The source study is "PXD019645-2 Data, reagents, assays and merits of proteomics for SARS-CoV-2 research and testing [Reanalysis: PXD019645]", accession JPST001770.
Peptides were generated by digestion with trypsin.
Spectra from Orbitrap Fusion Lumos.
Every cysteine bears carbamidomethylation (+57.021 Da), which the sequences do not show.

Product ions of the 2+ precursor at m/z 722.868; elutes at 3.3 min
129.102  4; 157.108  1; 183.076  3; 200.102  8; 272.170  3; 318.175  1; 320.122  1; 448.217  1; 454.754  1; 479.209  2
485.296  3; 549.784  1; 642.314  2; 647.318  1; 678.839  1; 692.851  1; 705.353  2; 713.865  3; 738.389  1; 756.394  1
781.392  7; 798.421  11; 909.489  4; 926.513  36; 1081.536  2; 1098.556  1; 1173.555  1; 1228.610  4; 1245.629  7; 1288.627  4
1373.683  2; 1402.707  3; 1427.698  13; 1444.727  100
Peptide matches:
1. AQFGDKPSEGRPR (99%)
Mods: none | Formula: C61H97N21O20 | Monoisotopic mass: 1443.7219 Da | Share of listed intensity explained: 86% | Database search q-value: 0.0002 | Observed mass: 1443.721 Da | Order taken from the database: G4-D5, P7-E9, G10-R11, P12-R13
Peak identities:
p 1444.727
y8 926.513
y7 798.421
b2 200.102
y7-NH3 781.392
y11 1245.629
y8-NH3 909.489
y11-NH3 1228.610
p-H2O++ 713.865
y4 485.296
y2 272.170
b2-NH3 183.076
y12 1373.683
y10-NH3 1081.536
b11 1173.555
internal FGD 320.122
y10++ 549.784
y1-H2O 157.108
y12-NH3++ 678.839
internal FGDK 448.217
y8-H2O++ 454.754
b6 647.318
y10 1098.556